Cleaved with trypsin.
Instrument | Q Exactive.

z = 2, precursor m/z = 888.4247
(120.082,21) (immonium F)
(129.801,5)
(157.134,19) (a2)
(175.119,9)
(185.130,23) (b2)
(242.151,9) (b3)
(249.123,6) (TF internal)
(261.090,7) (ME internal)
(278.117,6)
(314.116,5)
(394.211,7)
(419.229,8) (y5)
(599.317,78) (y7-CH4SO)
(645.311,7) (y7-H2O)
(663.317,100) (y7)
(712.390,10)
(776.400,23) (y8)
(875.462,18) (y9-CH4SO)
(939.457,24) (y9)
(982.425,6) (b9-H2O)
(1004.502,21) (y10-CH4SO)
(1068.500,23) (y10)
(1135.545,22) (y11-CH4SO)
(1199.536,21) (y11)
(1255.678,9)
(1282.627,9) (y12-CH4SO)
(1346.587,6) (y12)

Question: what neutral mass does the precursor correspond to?
The m/z less the proton mass (1.00728), all multiplied by 2, is 1774.835 Da.

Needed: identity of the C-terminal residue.
K (lysine).

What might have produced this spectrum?
LAGSTFMEYLPM(ox)GGSAK
Confidence in the match: high